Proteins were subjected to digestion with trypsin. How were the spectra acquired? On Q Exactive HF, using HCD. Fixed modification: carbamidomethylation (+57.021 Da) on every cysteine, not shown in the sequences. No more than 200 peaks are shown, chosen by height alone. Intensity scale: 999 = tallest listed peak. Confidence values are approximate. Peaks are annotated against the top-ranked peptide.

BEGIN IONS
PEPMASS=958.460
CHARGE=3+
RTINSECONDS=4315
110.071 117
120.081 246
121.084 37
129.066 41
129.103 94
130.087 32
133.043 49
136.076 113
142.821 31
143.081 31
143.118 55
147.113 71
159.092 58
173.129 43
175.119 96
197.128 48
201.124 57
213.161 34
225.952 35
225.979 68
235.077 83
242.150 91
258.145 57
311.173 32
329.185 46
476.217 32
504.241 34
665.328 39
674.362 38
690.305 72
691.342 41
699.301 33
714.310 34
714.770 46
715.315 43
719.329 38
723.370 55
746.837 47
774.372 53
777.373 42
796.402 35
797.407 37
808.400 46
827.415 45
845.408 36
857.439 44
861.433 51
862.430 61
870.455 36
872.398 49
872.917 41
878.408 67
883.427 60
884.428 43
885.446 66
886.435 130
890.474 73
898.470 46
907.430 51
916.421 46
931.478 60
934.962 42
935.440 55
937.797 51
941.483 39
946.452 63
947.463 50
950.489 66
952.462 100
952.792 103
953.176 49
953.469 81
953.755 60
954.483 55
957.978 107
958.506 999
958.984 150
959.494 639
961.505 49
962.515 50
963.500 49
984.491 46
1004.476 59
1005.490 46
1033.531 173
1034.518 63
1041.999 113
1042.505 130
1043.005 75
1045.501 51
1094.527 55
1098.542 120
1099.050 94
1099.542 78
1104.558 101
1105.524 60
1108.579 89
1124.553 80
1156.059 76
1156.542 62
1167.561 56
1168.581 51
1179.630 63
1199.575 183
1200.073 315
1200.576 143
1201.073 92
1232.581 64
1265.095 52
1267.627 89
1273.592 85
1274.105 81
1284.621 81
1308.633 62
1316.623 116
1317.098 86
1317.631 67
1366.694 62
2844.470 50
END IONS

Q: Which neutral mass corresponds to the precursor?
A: 2872.358 Da, i.e. (m/z − 1.00728) × 3.

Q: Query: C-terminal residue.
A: Lysine (K).

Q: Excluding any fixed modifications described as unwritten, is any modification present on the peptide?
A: Yes, the peptide is modified: oxidation on M5 and oxidation on M22.

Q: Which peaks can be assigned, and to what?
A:
* 147.113 = y1
* 890.474 = y8
* 961.505 = y9
* 1108.579 = y10
* 1179.630 = y11
* 723.370 = y13^2
* 861.433 = y15^2
* 934.962 = y16^2
* 984.491 = y17^2
* 1041.999 = y18^2
* 1098.542 = y19^2
* 1156.059 = y20^2
* 1199.575 = y21^2
* 1316.623 = y23^2
* 129.066 = b2
* 242.150 = b3
* 329.185 = b4
* 476.217 = b5
* 129.103 = y1-H2O
* 130.087 = y1-NH3
* 311.173 = b4-H2O
* 952.462 = prec-H2O^3
* 258.145 = int(GLS)
* 110.071 = imm. H
* 120.081 = imm. F
* 121.084 = imm. F isotope
* 952.792 = prec-H2O^3 isotope
* 962.515 = y9 isotope
* 1042.505 = y18^2 isotope
* 1043.005 = y18^2 2nd isotope
* 1099.050 = y19^2 isotope
* 1200.073 = y21^2 isotope
* 1200.576 = y21^2 2nd isotope
* 1201.073 = y21^2 3rd isotope

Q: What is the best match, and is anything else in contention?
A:
  AGLSM(+15.99)SDIDVFEFHEAFAGQIM(+15.99)ANLK 90%